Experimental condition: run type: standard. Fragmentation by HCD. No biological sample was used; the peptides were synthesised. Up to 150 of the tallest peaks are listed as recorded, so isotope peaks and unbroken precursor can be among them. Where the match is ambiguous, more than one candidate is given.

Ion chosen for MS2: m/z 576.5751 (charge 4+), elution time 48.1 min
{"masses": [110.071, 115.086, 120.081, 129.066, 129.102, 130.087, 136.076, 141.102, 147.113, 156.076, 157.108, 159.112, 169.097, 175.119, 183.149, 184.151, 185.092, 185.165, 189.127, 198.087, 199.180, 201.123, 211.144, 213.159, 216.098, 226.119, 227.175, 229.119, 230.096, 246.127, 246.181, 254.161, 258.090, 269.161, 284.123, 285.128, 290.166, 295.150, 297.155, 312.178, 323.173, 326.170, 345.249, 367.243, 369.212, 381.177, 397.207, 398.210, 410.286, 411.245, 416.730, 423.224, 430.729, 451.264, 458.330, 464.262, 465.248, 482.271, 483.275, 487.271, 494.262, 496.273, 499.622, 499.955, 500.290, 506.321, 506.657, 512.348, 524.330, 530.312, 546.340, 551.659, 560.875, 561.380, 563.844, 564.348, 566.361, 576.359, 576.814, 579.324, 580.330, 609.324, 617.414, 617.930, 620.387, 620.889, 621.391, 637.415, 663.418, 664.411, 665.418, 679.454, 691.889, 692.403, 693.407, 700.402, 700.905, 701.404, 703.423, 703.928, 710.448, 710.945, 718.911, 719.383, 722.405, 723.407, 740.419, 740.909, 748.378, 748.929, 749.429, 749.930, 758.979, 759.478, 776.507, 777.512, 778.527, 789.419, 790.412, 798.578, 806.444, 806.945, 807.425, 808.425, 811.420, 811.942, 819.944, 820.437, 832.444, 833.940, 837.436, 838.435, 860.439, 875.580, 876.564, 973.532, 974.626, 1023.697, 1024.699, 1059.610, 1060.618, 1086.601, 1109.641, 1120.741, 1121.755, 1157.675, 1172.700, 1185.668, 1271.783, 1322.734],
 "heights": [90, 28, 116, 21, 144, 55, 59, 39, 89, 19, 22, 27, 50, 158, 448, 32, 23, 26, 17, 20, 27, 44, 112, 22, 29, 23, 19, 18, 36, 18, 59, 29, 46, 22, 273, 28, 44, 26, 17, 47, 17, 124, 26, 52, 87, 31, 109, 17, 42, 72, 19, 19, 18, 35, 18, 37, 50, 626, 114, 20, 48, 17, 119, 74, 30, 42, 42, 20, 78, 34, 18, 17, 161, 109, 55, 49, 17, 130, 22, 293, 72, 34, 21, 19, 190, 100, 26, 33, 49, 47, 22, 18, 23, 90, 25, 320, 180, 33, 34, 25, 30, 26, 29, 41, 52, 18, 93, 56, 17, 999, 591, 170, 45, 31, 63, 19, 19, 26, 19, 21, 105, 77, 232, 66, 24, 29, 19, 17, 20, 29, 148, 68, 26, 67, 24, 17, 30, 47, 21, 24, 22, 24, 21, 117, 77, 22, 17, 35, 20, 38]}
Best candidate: RPLDPLDPC(cam)LYRGLLLVHR
Conf.: 0.99
Molecular formula: C104H171N31O26S
Calculated mass: 2302.2732 Da
Precursor mass error: -0.8 ppm
Bonds covered: 14 of 18
Measured neutral mass: 2302.271 Da
Peak assignments: 175.119 = y(1) | 312.178 = y(2) | 411.245 = y(3) | 524.330 = y(4) | 637.415 = y(5) | 563.844 = y(9)^2 | 620.387 = y(10)^2 | 700.402 = y(11)^2 | 748.929 = y(12)^2 | 499.622 = y(12)^3 | 806.444 = y(13)^2 | 254.161 = b(2) | 367.243 = b(3) | 482.271 = b(4) | 579.324 = b(5) | 290.166 = b(5)^2 | 692.403 = b(6) | 833.940 = b(14)^2 | 157.108 = y(1)-H2O | 295.150 = y(2)-NH3 | 506.321 = y(4)-H2O | 691.889 = y(11)-NH3^2 | 740.419 = y(12)-NH3^2 | 464.262 = b(4)-H2O | 465.248 = b(4)-NH3 | 789.419 = b(7)-H2O | 790.412 = b(7)-NH3 | 664.411 = a(6) | 183.149 = int(PL-CO) | 185.165 = int(LV-CO) | 199.180 = int(LL-CO) | 201.123 = int(LD-CO) | 211.144 = int(PL) | 213.159 = int(LV) | 227.175 = int(LL) | 229.119 = int(LD) | 230.096 = int(PC(cam)-CO) | 258.090 = int(PC(cam)) | 326.170 = int(PLD) | 423.224 = int(PLDP) | 110.071 = immonium H | 136.076 = immonium Y | 184.151 = int(PL-CO) M+1 | 483.275 = b(4) M+1 | 499.955 = y(12)^3 M+1 | 500.290 = y(12)^3 M+2 | 564.348 = y(9)^2 M+1 | 580.330 = b(5) M+1 | 620.889 = y(10)^2 M+1 | 621.391 = y(10)^2 M+2 | 665.418 = a(6) M+1 | 693.407 = b(6) M+1 | 700.905 = y(11)^2 M+1 | 701.404 = y(11)^2 M+2 | 749.429 = y(12)^2 M+1 | 749.930 = y(12)^2 M+2 | 806.945 = y(13)^2 M+1